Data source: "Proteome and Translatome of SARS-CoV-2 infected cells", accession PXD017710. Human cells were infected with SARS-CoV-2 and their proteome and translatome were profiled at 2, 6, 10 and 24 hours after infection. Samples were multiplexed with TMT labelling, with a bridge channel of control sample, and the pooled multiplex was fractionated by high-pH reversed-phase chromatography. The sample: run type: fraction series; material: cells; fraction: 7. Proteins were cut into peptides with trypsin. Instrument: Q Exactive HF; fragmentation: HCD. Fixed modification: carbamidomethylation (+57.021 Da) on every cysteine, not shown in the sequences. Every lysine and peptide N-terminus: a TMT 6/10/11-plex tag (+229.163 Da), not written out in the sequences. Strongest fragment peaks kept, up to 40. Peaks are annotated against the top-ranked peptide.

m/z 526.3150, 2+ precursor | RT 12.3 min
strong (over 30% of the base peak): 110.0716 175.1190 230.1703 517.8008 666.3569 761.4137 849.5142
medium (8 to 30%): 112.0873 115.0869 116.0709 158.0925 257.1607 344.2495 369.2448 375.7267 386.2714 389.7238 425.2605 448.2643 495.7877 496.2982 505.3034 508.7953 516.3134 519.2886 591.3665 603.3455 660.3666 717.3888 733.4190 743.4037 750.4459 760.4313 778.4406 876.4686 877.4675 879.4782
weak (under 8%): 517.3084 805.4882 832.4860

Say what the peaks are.
175.12 y1 +R; 519.29 y5; 666.36 y6 +F; 386.27 b1 +R; 778.44 b5; 389.72 b5^2; 158.09 y1-NH3; 257.16 y2-NH3; 516.31 b2-NH3; 603.35 b3-NH3; 660.37 b4-NH3; 760.43 b5-H2O; 761.41 b5-NH3; 750.45 a5; 517.31 parent-H2O^2; 517.80 parent-NH3^2; 112.09 imm. R-NH3; 230.17 whole tag

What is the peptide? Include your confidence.
RFSGTVR (0.98)